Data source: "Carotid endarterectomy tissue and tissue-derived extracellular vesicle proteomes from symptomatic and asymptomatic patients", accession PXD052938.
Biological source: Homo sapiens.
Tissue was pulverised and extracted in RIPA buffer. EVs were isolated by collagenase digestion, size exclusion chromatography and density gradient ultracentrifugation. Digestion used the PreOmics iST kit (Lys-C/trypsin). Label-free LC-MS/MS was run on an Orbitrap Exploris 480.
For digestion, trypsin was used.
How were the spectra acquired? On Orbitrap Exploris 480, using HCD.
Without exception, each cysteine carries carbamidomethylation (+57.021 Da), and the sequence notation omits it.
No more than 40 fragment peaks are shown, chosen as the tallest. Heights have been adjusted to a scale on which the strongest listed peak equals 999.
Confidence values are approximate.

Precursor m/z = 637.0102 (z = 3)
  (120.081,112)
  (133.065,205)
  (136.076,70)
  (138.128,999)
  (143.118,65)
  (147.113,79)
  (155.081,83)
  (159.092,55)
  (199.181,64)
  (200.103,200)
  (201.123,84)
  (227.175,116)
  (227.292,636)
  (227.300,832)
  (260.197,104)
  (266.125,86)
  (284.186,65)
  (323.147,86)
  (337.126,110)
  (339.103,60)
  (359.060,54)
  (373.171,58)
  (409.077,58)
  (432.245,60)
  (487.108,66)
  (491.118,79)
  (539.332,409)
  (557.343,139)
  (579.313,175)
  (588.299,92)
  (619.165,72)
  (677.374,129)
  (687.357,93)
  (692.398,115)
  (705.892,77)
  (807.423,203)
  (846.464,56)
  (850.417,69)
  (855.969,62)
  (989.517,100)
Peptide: AGAVGAHLPASGLDIFGDLK
How sure: 0.90
Not ruled out: none close
Modifications: none
Theoretical neutral mass: 1908.0105 Da
Mass error: -0.9 ppm
Species: Homo sapiens
Order not shown by the fragments: A1-A3, V4-L8, P9-G12, G17-D18
Matched peaks:
120.081,immonium F
147.113,y1
200.103,b3
260.197,y2
266.125,int(GAH)
373.171,int(SGLD)
432.245,y4
579.313,y5
677.374,b8
692.398,y6
807.423,y7
846.464,y17-H2O++
989.517,b12